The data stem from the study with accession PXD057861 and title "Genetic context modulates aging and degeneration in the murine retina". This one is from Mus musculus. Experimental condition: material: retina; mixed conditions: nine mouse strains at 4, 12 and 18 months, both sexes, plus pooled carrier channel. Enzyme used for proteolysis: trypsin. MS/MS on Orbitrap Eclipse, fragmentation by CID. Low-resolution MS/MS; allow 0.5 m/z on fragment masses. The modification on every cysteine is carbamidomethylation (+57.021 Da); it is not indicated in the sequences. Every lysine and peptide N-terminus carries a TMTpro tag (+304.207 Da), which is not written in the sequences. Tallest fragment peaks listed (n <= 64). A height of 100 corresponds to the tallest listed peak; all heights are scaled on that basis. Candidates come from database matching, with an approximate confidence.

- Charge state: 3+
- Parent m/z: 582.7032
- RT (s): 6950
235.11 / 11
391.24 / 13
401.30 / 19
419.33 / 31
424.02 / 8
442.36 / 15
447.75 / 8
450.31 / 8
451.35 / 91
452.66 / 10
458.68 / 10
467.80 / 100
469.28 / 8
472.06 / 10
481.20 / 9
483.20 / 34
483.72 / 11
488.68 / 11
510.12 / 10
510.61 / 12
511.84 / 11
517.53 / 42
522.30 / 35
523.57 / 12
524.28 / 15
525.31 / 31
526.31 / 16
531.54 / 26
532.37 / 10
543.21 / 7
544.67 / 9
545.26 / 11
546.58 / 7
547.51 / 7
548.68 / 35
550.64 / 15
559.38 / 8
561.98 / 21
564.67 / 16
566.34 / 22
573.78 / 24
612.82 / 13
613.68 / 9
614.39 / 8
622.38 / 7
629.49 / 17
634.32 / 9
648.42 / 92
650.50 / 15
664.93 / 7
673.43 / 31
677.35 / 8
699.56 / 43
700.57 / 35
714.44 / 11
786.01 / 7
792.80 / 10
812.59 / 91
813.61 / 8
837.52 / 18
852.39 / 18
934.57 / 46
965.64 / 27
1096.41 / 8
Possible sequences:
1. ILPALPHAIDLLR | almost certain, 99%
Modified residues: only the fixed ones
Chemical formula: C76[13C]7H141N19[15N]2O19
Mass error: -0.6 ppm
Backbone bonds with an ion: 6 of 12
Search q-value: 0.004
Peptide ends: one end was not made by the enzyme
Residues the ladder does not order: I1-L2, P3-A4, H7-A8, I9-D10, L11-R13
Peak identities: 467.80 is y8++, 812.59 is b5+, 934.57 is y8+, 699.56 is b4+, 673.43 is b10++, 419.33 is y7++, 531.54 is b2+, 401.30 is y3+, 837.52 is y7+, 629.49 is y5+, 524.28 is y9++ or b7++, 532.37 is b2+ isotope, 813.61 is b5+ isotope, 559.38 is b8++